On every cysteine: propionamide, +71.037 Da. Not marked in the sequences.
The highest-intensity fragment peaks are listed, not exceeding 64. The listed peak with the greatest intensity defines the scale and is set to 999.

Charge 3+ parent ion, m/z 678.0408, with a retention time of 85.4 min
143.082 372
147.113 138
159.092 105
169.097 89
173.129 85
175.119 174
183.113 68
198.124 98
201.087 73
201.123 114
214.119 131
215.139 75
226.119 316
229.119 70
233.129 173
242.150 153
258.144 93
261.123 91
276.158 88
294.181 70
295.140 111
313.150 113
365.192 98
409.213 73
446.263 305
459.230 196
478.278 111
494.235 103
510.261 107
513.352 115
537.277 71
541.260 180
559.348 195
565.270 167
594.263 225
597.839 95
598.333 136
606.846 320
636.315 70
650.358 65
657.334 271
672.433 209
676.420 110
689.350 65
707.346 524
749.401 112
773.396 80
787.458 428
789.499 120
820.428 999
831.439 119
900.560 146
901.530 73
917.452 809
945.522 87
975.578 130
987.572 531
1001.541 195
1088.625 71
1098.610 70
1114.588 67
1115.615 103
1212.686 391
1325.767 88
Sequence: AAAEGGHIIPQSLDLLGLEK (99%)
Formula: C90H150N24O29; Monoisotopic mass: 2031.1001 Da; Matched intensity: 60%; Bonds covered: 12 of 19; Source protein: Tyrosyl-DNA phosphodiesterase 2 (TDP2, A7YWI9); Protein positions: 324-343; Order not shown by the fragments: E4-H7, P10-Q11, S12-L13, G17-L18
Peak identities: {"b_2": 143.08, "y_1": 147.11, "SL-CO internal": 173.13, "SL-H2O internal": 183.11, "PQ-CO internal": 198.12, "AE internal": 201.09, "SL internal": 201.12, "b_3": 214.12, "PQ internal": 226.12, "LD internal": 229.12, "y_2-H2O": 258.14, "y_2": 276.16, "PQS-H2O internal": 295.14, "PQS internal": 313.15, "GGHI internal": 365.19, "y_4": 446.26, "PQSLD internal": 541.26, "y_5": 559.35, "b_7": 594.26, "y_11-H2O(2+)": 597.84, "y_11-NH3(2+)": 598.33, "y_11(2+)": 606.85, "y_6": 672.43, "b_8": 707.35, "y_7": 787.46, "b_9": 820.43, "y_18(2+)": 945.52, "y_9": 987.57, "y_10-NH3": 1098.61, "y_11": 1212.69, "y_12": 1325.77}

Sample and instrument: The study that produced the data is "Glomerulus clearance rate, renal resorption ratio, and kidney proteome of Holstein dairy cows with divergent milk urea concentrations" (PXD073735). This sample is of Bos taurus origin. Recorded for this sample: strain: German Holstein; material: kidney cortex and medulla; medium: total mixed ration, 15% crude protein. Protein digestion was performed with trypsin. Acquisition instrument: Q Exactive HF.